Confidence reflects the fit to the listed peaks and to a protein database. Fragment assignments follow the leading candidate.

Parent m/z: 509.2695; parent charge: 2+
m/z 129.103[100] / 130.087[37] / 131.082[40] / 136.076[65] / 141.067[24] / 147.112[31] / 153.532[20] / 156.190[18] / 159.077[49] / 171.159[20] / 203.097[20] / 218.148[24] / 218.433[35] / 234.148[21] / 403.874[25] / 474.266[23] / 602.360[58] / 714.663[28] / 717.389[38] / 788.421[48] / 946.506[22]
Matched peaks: 129.103 -> y1-H2O; 130.087 -> y1-NH3; 131.082 -> a2; 141.067 -> b2-H2O; 147.112 -> y1; 159.077 -> b2; 218.148 -> y2; 602.360 -> y5; 717.389 -> y6; 788.421 -> y7
ID: SAAADERVAK
Estimated confidence: confident
Could also be: none in contention
Error: -0.6 ppm
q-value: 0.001
Cleavage: one end was not made by the enzyme
Residues whose order the peaks leave open: S1-A2, E6-V8

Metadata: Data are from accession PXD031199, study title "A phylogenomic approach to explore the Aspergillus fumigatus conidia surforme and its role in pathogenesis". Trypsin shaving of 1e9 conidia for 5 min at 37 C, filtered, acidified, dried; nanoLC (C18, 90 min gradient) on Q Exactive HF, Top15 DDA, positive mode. Sample details: material: conidial surface peptides (trypsin shaving); medium: potato dextrose agar. Cleavage enzyme: trypsin. Acquisition was done on Q Exactive HF.